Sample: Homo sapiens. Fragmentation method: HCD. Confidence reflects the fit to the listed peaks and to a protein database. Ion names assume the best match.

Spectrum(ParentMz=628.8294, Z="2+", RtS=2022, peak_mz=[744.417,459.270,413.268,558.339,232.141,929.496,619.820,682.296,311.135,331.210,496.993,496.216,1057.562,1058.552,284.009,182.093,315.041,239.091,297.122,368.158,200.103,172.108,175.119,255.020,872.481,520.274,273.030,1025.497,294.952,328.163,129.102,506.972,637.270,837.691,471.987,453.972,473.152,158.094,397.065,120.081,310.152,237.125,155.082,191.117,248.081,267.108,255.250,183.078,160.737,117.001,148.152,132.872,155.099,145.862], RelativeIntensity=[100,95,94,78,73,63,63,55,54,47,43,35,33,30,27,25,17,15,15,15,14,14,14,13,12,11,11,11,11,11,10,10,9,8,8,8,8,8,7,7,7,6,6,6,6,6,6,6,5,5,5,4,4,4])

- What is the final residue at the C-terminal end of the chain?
  Residue: arginine (R).

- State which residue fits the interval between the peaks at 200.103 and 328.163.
  The gap amounts to 128.060; the matching residue is glutamine (Q) at residue mass 128.059.

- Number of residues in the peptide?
  11 residues.

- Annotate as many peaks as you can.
  158.09 → y1-NH3
172.11 → a2
175.12 → y1
182.09 → b2-H2O
183.08 → b2-NH3
200.10 → b2
232.14 → y2
310.15 → b3-H2O
311.14 → b3-NH3
328.16 → b3
331.21 → y3
368.16 → b4-NH3
459.27 → y4
496.22 → b5-NH3
558.34 → y5
619.82 → p-H2O++
682.30 → b6-NH3
744.42 → y6
872.48 → y7
929.50 → y8
1057.56 → y9

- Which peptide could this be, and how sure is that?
  QAQGQWVQVGR [0.99]

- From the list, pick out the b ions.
  b2 and b3.

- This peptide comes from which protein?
  Copine-7 (CPNE7, Q9UBL6), residues 51 to 61.

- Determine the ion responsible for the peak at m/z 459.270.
  That's y4 at m/z 459.270, in other words the last 4 residues (QVGR), charge 1+.